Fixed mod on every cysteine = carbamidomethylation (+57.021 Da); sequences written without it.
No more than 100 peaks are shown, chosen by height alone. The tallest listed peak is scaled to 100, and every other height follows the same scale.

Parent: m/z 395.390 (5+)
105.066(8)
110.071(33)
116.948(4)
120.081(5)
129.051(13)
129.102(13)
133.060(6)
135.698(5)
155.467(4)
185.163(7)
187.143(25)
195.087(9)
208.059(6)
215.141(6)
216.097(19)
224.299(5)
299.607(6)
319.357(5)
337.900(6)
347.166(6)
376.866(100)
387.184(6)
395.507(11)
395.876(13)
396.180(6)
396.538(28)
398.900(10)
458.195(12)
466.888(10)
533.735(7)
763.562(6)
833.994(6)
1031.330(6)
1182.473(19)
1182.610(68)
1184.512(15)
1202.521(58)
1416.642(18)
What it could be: {"SQNQVTIHSQDQEHGHK": "90%"}
Modifications: none | Calculated mass: 1971.9147 Da | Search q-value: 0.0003 | Protein: Semenogelin-2 (SEMG2, Q02383) | Residues: 326-342 | Protein's organism: Homo sapiens | Measured neutral mass: 1971.914 Da | Residues the ladder does not order: S1-Q2, N3-Q4, T6-I7, H8-K17
Fragment ions: {"1202.52": "y_10", "1416.64": "y_12", "216.10": "b_2", "458.20": "b_4", "129.10": "y_1-H2O", "1184.51": "y_10-H2O", "110.07": "imm H"}

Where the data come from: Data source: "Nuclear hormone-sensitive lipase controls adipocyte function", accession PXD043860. Sample from Homo sapiens. The protease here was trypsin. The spectra were recorded on Q Exactive. Peaks come from MaxQuant's processed lists, in which most multiply charged fragments are given as 1+.